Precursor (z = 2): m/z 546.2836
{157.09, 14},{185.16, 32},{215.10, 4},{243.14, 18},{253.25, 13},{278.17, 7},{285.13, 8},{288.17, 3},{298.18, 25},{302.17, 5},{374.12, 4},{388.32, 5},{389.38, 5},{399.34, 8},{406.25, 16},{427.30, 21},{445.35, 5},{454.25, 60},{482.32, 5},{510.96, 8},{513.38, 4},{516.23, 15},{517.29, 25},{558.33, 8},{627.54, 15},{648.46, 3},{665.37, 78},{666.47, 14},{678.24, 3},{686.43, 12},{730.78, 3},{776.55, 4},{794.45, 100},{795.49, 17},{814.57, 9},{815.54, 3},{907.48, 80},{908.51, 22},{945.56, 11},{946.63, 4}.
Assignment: ALLEMQQMK, 99%
Modified residues: none; Calculated monoisotopic mass: 1090.5515 Da; Explained intensity: 84%; Bond coverage: 8 of 8; Order not shown by the fragments: none
Annotation: a2 (157.09) | b2 (185.16) | y2 (278.17) | b3 (298.18) | y3-H2O (388.32) | a4 (399.34) | y3 (406.25) | b4 (427.30) | y7-H2O++ (445.35) | y7++ (454.25) | y8++ (510.96) | y4-NH3 (517.29) | b5 (558.33) | y5-NH3 (648.46) | y5 (665.37) | y5 isotope (666.47) | b6 (686.43) | y6 (794.45) | y6 isotope (795.49) | b7 (814.57) | b7 isotope (815.54) | y7 (907.48) | y7 isotope (908.51) | b8 (945.56) | b8 isotope (946.63)

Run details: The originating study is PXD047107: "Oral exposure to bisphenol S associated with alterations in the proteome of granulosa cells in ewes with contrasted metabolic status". The sample material stems from Ovis aries. Experimental condition: strain: Ile-de-France; material: granulosa cells from preovulatory follicles; fraction: gel band 1. Proteins were cut into peptides with trypsin. Mass spectrometer: LTQ Orbitrap Velos. MS2 resolution: low (0.5 m/z tolerance).